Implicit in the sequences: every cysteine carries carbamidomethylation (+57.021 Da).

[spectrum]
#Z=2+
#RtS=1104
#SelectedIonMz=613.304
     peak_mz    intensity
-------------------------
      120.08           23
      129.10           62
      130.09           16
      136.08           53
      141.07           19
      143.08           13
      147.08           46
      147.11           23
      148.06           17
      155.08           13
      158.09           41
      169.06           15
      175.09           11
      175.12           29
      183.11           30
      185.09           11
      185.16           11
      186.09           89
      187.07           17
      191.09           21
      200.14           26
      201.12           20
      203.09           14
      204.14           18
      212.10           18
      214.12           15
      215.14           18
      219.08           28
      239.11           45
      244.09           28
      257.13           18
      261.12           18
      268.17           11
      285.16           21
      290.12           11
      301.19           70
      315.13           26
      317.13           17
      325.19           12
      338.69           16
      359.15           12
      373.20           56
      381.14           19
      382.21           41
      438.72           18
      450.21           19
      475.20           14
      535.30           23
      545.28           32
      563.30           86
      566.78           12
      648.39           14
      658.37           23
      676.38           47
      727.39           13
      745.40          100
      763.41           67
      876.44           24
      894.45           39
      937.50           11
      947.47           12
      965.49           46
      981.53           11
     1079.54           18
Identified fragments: 147.08 (y2 +AG); 261.12 (y3 +N); 239.11 (b2 +HT); 450.21 (b5 +GPG); 563.30 (b6 +I); 676.38 (b7 +L); 338.69 (b7++); 763.41 (b8 +S); 382.21 (b8++); 894.45 (b9 +M); 965.49 (b10 +A); 1079.54 (b11 +N); 244.09 (y3-NH3); 315.13 (y4-NH3); 545.28 (b6-H2O); 658.37 (b7-H2O); 745.40 (b8-H2O); 373.20 (b8-H2O++); 876.44 (b9-H2O); 438.72 (b9-H2O++); 947.47 (b10-H2O); 566.78 (b12-H2O++); 535.30 (a6); 648.39 (a7); 937.50 (a10); 155.08 (internal GP); 158.09 (internal AN-CO); 175.09 (internal MA-CO); 183.11 (internal LS-H2O); 186.09 (internal AN); 191.09 (internal SM-CO); 201.12 (internal LS); 203.09 (internal MA); 212.10 (internal GPG); 219.08 (internal SM); 257.13 (internal ANA); 268.17 (internal PGI); 290.12 (internal SMA); 317.13 (internal MAN); 325.19 (internal GPGI)
Likeliest peptide: HTGPGILSMANAG
Probability: 99%
PTMs: none; Chemical formula: C51H84N16O17S; Share of listed intensity explained: 69%; Bonds covered: 8 of 12; Protein match: Peptidyl-prolyl cis-trans isomerase A (PPIA, P62937); Protein positions: 92-104; Protein's organism: Homo sapiens; Neutral mass: 1224.593 Da; Peptide ends: one end was not made by the enzyme

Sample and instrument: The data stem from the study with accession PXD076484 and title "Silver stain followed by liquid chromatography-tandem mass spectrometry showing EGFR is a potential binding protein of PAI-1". Biological source: Homo sapiens. Experimental condition: strain: Panc-1; material: pancreatic ductal adenocarcinoma cells; treatment: pull-down with bait Flag-PAI-1; extract: anti-Flag immunoprecipitate. The protein sample was treated with trypsin for digestion. Spectra were acquired by HCD fragmentation; the instrument was Q Exactive Plus.